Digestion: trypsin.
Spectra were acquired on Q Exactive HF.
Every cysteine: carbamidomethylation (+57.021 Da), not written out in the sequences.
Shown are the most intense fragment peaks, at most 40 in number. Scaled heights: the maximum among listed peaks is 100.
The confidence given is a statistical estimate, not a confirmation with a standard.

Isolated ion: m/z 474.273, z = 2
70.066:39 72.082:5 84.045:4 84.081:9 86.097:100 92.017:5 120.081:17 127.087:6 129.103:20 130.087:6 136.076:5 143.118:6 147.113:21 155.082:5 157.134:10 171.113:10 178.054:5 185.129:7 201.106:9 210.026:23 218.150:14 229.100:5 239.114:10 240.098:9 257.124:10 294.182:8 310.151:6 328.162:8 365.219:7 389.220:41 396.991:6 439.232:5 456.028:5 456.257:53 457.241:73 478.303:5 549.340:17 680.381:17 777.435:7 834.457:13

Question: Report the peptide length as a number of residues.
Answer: 9 residues long.

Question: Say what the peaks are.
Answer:
  86.097 imm L/I
  389.220 y_7++
  70.066 imm P
  147.113 y_1
  129.103 y_1-H2O
  120.081 imm F
  680.381 y_6
  549.340 y_5
  834.457 y_8
  171.113 b_2
  157.134 int(AL-CO)
  201.106 int(PM-CO)
  84.081 imm K-NH3
  294.182 y_2
  185.129 int(AL)
  777.435 y_7
  365.219 y_3
  127.087 int(GP-CO)
  143.118 a_2
  130.087 y_1-NH3
  229.100 int(PM)
  155.082 int(GP)
  478.303 y_4

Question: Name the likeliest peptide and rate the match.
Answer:
1. LGPMALAFK | firm

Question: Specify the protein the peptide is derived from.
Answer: Arachidonate 12-lipoxygenase, 12R-type (ALOX12B, O75342), residues 214 to 222.

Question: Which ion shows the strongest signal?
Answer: The ion imm L/I gives the peak at m/z 86.097; it corresponds to the immonium ion of leucine or isoleucine.

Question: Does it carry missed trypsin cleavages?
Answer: Zero.